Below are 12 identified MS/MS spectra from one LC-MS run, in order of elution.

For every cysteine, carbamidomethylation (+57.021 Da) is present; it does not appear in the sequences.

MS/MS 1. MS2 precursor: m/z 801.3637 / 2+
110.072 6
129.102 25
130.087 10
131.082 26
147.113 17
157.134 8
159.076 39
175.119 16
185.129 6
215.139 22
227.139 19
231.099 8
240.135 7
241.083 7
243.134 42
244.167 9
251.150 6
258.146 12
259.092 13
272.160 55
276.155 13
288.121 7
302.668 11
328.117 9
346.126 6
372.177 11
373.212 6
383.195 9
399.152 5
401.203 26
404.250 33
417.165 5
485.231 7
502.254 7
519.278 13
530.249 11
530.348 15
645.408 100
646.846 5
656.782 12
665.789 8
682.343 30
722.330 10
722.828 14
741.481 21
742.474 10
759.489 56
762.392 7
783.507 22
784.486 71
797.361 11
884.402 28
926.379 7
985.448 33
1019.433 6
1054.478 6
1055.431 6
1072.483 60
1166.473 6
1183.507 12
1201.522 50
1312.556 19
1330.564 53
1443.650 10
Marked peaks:
ion	m/z
y1+ +K	147.113
y2+ +E	276.155
y3+ +K	404.250
y4+ +D	519.278
y5+ +Y	682.343
y6+ +D	797.361
y7+ +S	884.402
y8+ +T	985.448
y9+ +S	1072.483
y10+ +E	1201.522
y11+ +E	1330.564
y11++	665.789
y12+ +I	1443.650
y12++	722.330
b2+ +SA	159.076
b3+ +I	272.160
b4+ +E	401.203
b5+ +E	530.249
y1-H2O+	129.102
y1-NH3+	130.087
y2-H2O+	258.146
y4-NH3+	502.254
y9-H2O+	1054.478
y10-H2O+	1183.507
y11-H2O+	1312.556
y11-H2O++	656.782
b4-H2O+	383.195
a2+	131.082
a3+	244.167
int. AI-CO	157.134
int. AI	185.129
int. IE-CO	215.139
int. EE-CO	231.099
int. EE-H2O	241.083
int. IE	243.134
int. EE	259.092
int. EES-H2O	328.117
int. EES	346.126
int. IEE	372.177
y12++ 13C	722.828
Call: SAIEESTSDYDKEK
P(correct): 99%

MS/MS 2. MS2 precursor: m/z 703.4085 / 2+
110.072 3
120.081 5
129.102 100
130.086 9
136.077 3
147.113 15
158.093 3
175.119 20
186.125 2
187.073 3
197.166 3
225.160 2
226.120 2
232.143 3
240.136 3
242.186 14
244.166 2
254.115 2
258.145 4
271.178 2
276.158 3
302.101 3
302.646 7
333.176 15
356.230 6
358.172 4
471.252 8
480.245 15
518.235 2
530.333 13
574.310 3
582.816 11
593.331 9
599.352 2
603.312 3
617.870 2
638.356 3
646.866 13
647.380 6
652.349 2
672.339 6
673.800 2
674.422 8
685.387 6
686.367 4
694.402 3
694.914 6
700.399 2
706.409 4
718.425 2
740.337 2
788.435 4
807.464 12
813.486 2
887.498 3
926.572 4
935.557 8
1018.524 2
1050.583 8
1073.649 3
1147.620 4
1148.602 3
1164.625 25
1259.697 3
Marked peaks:
ion	m/z
y1+ +K	147.113
y2+ +E	276.158
y3+ +G	333.176
y4+ +F	480.245
y5+ +L	593.331
y6+ +L	706.409
y7+ +T	807.464
y8+ +K	935.557
y9+ +D	1050.583
y10+ +N	1164.625
y10++	582.816
y11++ +K	646.866
b2+ +LK	242.186
b3+ +N	356.230
b4+ +D	471.252
b5+ +K	599.352
b6+ +T	700.399
b7+ +L	813.486
b8+ +L	926.572
b9+ +F	1073.649
b11+ +GE	1259.697
y1-H2O+	129.102
y1-NH3+	130.086
y2-H2O+	258.145
y10-NH3++	574.310
y11-NH3++	638.356
b2-NH3+	225.160
precursor-H2O++	694.402
int. GE	187.073
int. KND	358.172
imm(F)	120.081
Call: LKNDKTLLFGEK
P(correct): 99%

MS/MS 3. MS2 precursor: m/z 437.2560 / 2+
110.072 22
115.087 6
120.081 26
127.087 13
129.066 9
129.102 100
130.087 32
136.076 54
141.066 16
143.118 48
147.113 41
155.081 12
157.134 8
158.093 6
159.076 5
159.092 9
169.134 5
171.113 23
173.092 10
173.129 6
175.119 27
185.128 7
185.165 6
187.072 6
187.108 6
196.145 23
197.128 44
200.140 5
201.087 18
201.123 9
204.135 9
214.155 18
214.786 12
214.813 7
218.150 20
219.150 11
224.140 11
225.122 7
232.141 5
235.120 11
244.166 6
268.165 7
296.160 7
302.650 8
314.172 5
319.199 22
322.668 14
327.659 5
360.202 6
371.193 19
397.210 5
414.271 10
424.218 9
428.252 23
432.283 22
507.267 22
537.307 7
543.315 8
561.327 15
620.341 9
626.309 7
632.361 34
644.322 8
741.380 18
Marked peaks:
ion	m/z
y1+ +K	147.113
y2+ +A	218.150
y3+ +T	319.199
y4+ +L	432.283
y5+ +E	561.327
y6+ +A	632.361
y1-H2O+	129.102
y1-NH3+	130.087
y2-H2O+	200.140
y2-NH3+	201.123
y4-H2O+	414.271
y5-H2O+	543.315
b2-H2O+	224.140
b2-NH3+	225.122
b3-NH3+	296.160
b4-H2O+	424.218
b5-H2O+	537.307
a2+	214.155
precursor-H2O++	428.252
int. LAE	314.172
Call: QLAELTAK
P(correct): 99%
Probable second peptide in the scan: AVVADDPHFQGR, 3+, precursor 437.89. Ions: b2+ 171.113, y1+ 175.119, y2+ 232.141, y3+ 360.202, y4+ 507.267, y5+ 644.322, y6+ 741.380

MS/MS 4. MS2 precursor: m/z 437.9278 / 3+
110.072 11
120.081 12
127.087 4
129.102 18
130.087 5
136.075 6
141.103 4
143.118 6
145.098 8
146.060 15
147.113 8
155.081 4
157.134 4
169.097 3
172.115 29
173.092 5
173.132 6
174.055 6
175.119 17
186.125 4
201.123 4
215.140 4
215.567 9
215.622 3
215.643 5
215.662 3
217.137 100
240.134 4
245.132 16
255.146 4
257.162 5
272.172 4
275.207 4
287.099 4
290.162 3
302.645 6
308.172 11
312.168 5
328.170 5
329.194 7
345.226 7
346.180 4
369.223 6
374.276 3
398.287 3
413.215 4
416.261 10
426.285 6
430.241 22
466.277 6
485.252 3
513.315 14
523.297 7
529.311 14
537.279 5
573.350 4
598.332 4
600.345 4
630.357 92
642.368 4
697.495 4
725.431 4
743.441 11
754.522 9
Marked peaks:
ion	m/z
y1+ +K	147.113
y2+ +K	275.207
y3+ +V	374.276
y6+ +PLL	697.495
y7+ +G	754.522
b2+ +AT	173.092
y1-H2O+	129.102
y1-NH3+	130.087
b2-H2O+	155.081
a2+	145.098
Call: ATGDNVGPLLVKK
P(correct): 90%
Probable second peptide in the scan: MITVTGPR, 2+, precursor 437.75. Ions: y1+ 175.119, b2+ 245.132, y2+ 272.172, y3+ 329.194, b3+ 346.180, y4+ 430.241, y5+ 529.311, y6+ 630.357, y7+ 743.441

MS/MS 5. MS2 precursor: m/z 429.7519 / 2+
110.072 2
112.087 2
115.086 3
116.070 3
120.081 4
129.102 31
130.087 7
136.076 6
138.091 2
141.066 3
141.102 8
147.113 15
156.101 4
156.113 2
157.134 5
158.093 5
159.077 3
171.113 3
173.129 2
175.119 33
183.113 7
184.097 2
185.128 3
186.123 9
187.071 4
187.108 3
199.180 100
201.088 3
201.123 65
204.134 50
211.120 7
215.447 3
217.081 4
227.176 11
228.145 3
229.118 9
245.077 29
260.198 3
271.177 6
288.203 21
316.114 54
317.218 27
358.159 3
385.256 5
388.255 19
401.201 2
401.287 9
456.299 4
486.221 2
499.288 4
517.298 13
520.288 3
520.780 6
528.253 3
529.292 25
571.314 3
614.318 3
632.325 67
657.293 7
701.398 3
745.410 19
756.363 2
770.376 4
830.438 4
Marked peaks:
ion	m/z
y1+ +K	147.113
y2+ +G	204.134
y3+ +L	317.218
y4+ +A	388.255
y5+ +E	517.298
y6+ +D	632.325
y7+ +I	745.410
b2+ +LI	227.176
y1-H2O+	129.102
y1-NH3+	130.087
y2-H2O+	186.123
y2-NH3+	187.108
y5-H2O+	499.288
y6-H2O+	614.318
a2+	199.180
int. AL-CO	157.134
int. LG	171.113
int. AL	185.128
int. EA	201.088
int. DE-CO	217.081
int. DE	245.077
int. DEA	316.114
int. IDE	358.159
Call: LIDEALGK
P(correct): 99%
Probable second peptide in the scan: DLAREGNEIIR, 3+, precursor 429.23. Ions: y1+ 175.119, b2+ 229.118, y2+ 288.203, y3+ 401.287, y6+ 701.398, b7+ 756.363, y7+ 830.438

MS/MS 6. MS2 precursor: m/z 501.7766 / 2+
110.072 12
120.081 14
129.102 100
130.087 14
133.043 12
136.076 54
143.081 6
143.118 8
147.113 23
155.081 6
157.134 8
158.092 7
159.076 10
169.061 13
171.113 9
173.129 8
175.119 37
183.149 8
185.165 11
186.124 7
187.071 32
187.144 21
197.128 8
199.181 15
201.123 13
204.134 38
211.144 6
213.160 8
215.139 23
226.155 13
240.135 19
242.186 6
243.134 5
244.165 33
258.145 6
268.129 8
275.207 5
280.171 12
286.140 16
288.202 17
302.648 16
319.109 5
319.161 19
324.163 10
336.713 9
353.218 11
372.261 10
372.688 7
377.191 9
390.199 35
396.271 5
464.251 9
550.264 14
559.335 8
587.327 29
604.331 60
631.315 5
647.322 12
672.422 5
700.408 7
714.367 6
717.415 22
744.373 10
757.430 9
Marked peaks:
ion	m/z
y1+ +K	147.113
y2+ +G	204.134
y3+ +D	319.161
y4+ +A	390.199
y6+ +TI	604.331
y7+ +I	717.415
b2+ +EG	187.071
b3+ +V	286.140
y1-H2O+	129.102
y1-NH3+	130.087
y2-H2O+	186.124
b2-H2O+	169.061
b3-H2O+	268.129
a2+	159.076
a3+	258.145
Call: EGVITIADGK
P(correct): 99%

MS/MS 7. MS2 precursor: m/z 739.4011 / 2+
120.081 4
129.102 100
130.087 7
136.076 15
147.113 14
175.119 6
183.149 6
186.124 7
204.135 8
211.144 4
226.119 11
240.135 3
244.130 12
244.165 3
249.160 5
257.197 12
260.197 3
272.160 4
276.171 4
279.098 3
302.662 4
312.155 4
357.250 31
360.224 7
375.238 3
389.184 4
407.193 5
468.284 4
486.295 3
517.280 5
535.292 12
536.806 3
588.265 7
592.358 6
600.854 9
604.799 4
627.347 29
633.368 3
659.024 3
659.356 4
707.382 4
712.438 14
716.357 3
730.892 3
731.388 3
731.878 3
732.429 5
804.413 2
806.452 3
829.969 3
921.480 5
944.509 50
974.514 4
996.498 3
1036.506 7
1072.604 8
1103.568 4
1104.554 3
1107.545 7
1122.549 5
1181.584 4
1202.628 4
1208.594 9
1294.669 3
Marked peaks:
ion	m/z
y1+ +K	147.113
y2+ +G	204.135
y4+ +GV	360.224
y8+	804.413
y10+ +GI	974.514
y11+ +E	1103.568
y12+ +V	1202.628
b2+ +KF	276.171
b3+ +V	375.238
y1-H2O+	129.102
y1-NH3+	130.087
y2-H2O+	186.124
precursor-NH3++	730.892
imm(F)	120.081
precursor-NH3++ 13C	731.388
Call: KFVEGIEDTVGVGK
P(correct): 90%

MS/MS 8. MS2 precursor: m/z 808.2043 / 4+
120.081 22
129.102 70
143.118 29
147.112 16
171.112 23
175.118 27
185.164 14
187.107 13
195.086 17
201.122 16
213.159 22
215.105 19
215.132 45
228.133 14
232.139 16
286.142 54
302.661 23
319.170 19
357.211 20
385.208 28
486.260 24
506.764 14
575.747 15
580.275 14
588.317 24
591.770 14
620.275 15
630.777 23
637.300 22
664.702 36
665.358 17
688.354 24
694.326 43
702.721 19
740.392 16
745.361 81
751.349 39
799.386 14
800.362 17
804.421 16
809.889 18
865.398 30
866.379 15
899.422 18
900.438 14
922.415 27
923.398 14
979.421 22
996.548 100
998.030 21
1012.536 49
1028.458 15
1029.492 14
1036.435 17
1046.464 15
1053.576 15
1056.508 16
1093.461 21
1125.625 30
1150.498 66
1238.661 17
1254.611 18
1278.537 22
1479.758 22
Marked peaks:
ion	m/z
y1+ +R	175.118
y2+ +G	232.139
y6+	588.317
y15++	740.392
y20++	996.548
y20+++	664.702
b2+ +IS	201.122
b6+	688.354
b10+	1012.536
b10++	506.764
b11+ +L	1125.625
y6-NH3++	286.142
y8-NH3++	385.208
int. GGI	228.133
Call: ISEEKTPGGILLPTSVKPKPQGGEVVAVGEGR
P(correct): 90%

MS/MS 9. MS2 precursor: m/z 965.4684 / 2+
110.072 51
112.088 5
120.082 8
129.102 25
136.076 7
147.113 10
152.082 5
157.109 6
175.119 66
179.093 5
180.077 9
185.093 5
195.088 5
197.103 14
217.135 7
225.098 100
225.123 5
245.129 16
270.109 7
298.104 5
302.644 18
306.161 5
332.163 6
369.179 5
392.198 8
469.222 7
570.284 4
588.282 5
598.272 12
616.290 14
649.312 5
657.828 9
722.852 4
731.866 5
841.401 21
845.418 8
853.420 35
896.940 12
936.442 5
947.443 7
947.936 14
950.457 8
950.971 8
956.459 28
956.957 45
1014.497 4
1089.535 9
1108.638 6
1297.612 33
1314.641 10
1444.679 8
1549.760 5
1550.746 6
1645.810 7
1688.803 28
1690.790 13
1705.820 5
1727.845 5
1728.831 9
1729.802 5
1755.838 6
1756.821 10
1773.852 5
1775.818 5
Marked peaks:
ion	m/z
y1+ +R	175.119
y2+ +M	306.161
y6+	841.401
y13+	1705.820
y13++	853.420
y14++ +S	896.940
b2+ +HS	225.098
b4+ +PF	469.222
b5+ +F	616.290
b9+	1089.535
b11+ +PQ	1314.641
b11++	657.828
b14+ +FYM	1755.838
y1-H2O+	157.109
y13-NH3+	1688.803
y14-NH3+	1775.818
b5-H2O+	598.272
b11-NH3+	1297.612
b11-NH3++	649.312
b12-NH3+	1444.679
b12-NH3++	722.852
a2+	197.103
precursor-H2O++	956.459
precursor-NH3++	956.957
int. SP	185.093
int. PF-CO	217.135
int. PF	245.129
int. SPF	332.163
int. PFF	392.198
imm(H)	110.072
imm(R-NH3)	112.088
imm(F)	120.082
imm(Y)	136.076
Call: HSPFFPGYRPQFYMR
P(correct): 99%

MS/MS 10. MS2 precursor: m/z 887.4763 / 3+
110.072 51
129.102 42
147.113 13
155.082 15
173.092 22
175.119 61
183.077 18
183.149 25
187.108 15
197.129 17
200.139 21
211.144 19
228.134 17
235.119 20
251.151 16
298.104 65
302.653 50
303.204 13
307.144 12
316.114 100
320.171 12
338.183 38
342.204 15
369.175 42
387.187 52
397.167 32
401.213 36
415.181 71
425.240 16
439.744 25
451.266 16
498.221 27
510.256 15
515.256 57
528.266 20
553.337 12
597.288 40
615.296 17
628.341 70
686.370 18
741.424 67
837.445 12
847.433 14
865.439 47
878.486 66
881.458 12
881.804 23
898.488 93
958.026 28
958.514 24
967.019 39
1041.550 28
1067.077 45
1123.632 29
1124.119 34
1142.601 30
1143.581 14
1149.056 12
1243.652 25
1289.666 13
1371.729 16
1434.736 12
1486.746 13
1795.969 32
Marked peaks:
ion	m/z
y1+ +R	175.119
y3+ +PE	401.213
y4+ +N	515.256
y5+ +I	628.341
y6+ +L	741.424
y7+ +H	878.486
y7++	439.744
y8+ +Y	1041.550
y9+ +T	1142.601
y10+ +T	1243.652
y11+ +K	1371.729
y11++	686.370
y12+ +D	1486.746
y15+ +PVL	1795.969
y15++	898.488
y16++ +H	967.019
y18++ +SL	1067.077
y19++ +I	1123.632
b3+ +EAD	316.114
b4+ +V	415.181
b5+ +I	528.266
b6+ +S	615.296
b8+ +LH	865.439
b12+	1289.666
y16-H2O++	958.026
y16-NH3++	958.514
b2-H2O+	183.077
b3-H2O+	298.104
b4-H2O+	397.167
b5-H2O+	510.256
b6-H2O+	597.288
b8-H2O+	847.433
a2+	173.092
a4+	387.187
a8+	837.445
precursor-H2O+++	881.458
precursor-NH3+++	881.804
int. PV	197.129
int. IN-CO	200.139
int. IN	228.134
int. HP	235.119
int. LH	251.151
int. SLH-H2O	320.171
int. SLH	338.183
int. PVLD	425.240
int. ISLH	451.266
int. PVLDK	553.337
imm(H)	110.072
Call: EADVISLHPVLDKTTYHLINPER
P(correct): 99%

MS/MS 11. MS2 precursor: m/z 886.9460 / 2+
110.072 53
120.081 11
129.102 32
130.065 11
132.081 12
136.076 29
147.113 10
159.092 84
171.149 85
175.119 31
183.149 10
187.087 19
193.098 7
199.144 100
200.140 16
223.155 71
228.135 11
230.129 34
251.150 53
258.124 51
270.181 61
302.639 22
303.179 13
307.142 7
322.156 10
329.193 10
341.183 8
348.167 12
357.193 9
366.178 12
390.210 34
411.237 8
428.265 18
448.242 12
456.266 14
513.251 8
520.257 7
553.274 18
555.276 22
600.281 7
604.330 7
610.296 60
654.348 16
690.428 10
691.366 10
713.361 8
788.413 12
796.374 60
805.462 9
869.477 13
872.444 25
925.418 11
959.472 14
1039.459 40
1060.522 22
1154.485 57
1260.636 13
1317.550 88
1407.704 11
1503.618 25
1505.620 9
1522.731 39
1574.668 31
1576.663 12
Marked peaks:
ion	m/z
y1+ +R	175.119
y3+ +PG	329.193
y9+	872.444
y10+ +S	959.472
y11+ +T	1060.522
y13+ +SL	1260.636
y14+ +F	1407.704
y15+ +D	1522.731
b2+ +HI	251.150
b3+ +D	366.178
b4+ +F	513.251
b5+ +S	600.281
b6+ +L	713.361
b3-H2O+	348.167
a2+	223.155
imm(H)	110.072
imm(F)	120.081
Call: HIDFSLTSPFGGGQPGR
P(correct): 99%
Probable second peptide in the scan: VVAWYDNEWGYSQR, 2+, precursor 886.90. Ions: b2+ 199.144, b3+ 270.181, y2+ 303.179, y3+ 390.210, y4+ 553.274, y5+ 610.296, y6+ 796.374, y7+ 925.418, y8+ 1039.459, y9+ 1154.485, y10+ 1317.550, y12+ 1574.668

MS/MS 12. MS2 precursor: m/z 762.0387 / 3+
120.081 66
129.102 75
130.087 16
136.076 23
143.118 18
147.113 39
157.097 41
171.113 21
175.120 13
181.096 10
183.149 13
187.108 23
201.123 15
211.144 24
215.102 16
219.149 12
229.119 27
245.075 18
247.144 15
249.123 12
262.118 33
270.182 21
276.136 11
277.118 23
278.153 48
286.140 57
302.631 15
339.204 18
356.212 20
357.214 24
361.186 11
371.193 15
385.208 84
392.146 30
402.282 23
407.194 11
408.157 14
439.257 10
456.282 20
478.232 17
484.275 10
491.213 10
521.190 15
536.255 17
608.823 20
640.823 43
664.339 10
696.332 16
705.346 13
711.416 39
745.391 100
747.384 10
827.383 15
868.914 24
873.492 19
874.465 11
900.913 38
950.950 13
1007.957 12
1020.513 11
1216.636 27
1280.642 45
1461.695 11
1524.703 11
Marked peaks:
ion	m/z
y1+ +K	147.113
y2+ +M	278.153
y3+ +E	407.194
y4+ +A	478.232
y7+ +PGL	745.391
y8+ +K	873.492
y9+ +M(+15.99)	1020.513
y11+ +PY	1280.642
y11++	640.823
y12++ +E	705.346
y13+ +D	1524.703
y14++ +E	827.383
y15++ +F	900.913
y17++ +DV	1007.957
b2+ +VG	157.097
b3+ +L	270.182
b4+ +D	385.208
b5+ +V	484.275
y1-NH3+	130.087
y11-CH4SO+	1216.636
y11-CH4SO++	608.823
y12-H2O++	696.332
y15-CH4SO++	868.914
a2+	129.102
a4+	357.214
a5+	456.282
int. GL-CO	143.118
int. GL	171.113
int. DV-CO	187.108
int. LD-CO	201.123
int. DV	215.102
int. VF-CO	219.149
int. LD	229.119
int. ED	245.075
int. VF	247.144
int. FE-CO	249.123
int. M(+15.99)K	276.136
int. FE	277.118
int. GLD	286.140
int. PGLA	339.204
int. GLAE	371.193
int. FED	392.146
int. PYM(+15.99)	408.157
int. DVFE	491.213
int. FEDE	521.190
int. PYM(+15.99)K	536.255
imm(F)	120.081
imm(Y)	136.076
Call: VGLDVFEDEPYM(+15.99)KPGLAEMK
P(correct): 99%

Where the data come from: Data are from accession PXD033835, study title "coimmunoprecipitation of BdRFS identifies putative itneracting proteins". The sample derives from Brachypodium distachyon. Sample conditions: material: leaf; health: healthy; extract: co-immunoprecipitation eluate, in-gel trypsin digest. The proteins were cleaved with trypsin. Instrument: Q Exactive HF (fragmentation by HCD).